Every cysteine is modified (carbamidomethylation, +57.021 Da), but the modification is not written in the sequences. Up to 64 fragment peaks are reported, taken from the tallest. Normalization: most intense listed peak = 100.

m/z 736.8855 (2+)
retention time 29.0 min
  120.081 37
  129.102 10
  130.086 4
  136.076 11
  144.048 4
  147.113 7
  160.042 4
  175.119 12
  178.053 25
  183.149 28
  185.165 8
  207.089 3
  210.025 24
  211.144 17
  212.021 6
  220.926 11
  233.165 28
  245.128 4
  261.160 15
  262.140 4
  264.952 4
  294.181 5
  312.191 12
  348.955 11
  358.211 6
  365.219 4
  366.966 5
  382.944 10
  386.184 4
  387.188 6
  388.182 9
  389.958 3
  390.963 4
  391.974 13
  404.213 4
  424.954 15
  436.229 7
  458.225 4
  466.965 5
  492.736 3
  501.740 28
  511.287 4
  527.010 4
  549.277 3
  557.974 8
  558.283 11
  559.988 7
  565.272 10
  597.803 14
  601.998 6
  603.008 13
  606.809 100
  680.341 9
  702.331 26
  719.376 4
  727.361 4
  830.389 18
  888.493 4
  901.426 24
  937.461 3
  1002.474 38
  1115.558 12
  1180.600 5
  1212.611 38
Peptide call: LFPLTAQHENFR
Estimated confidence: 99%
Modified residues: none
Mass error: -0.5 ppm
Intensity explained: 65%
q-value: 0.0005
From protein: Ubiquitin carboxyl-terminal hydrolase isozyme L1 (UCHL1, P09936)
Location: 52-63
Peptide ends: one end was not made by the enzyme
Ion assignments:
  120.081 37 imm(F)
  129.102 10 ?
  130.086 4 ?
  136.076 11 ?
  144.048 4 ?
  147.113 7 ?
  160.042 4 ?
  175.119 12 y1
  178.053 25 ?
  183.149 28 internal-PL-CO
  185.165 8 ?
  207.089 3 ?
  210.025 24 ?
  211.144 17 internal-PL
  212.021 6 ?
  220.926 11 ?
  233.165 28 a2
  245.128 4 internal-FP
  261.160 15 b2
  262.140 4 ?
  264.952 4 ?
  294.181 5 internal-PLT-H2O
  312.191 12 internal-PLT
  348.955 11 ?
  358.211 6 b3
  365.219 4 ?
  366.966 5 ?
  382.944 10 ?
  386.184 4 ?
  387.188 6 ?
  388.182 9 ?
  389.958 3 ?
  390.963 4 ?
  391.974 13 ?
  404.213 4 ?
  424.954 15 ?
  436.229 7 y3
  458.225 4 ?
  466.965 5 ?
  492.736 3 y8-H2O²⁺
  501.740 28 y8²⁺
  511.287 4 internal-PLTAQ
  527.010 4 ?
  549.277 3 y9-H2O²⁺
  557.974 8 ?
  558.283 11 y9²⁺
  559.988 7 ?
  565.272 10 y4
  597.803 14 y10-H2O²⁺
  601.998 6 ?
  603.008 13 ?
  606.809 100 y10²⁺
  680.341 9 y11²⁺
  702.331 26 y5
  719.376 4 ?
  727.361 4 ?
  830.389 18 y6
  888.493 4 ?
  901.426 24 y7
  937.461 3 ?
  1002.474 38 y8
  1115.558 12 y9
  1180.600 5 ?
  1212.611 38 y10

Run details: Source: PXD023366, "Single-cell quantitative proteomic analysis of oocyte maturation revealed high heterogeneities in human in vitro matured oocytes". Organism of origin: Homo sapiens. Sample details: material: oocyte (single cell); time: metaphase II; treatment: in vitro maturation. Digestion enzyme: trypsin. MS/MS on Q Exactive HF, fragmentation by HCD.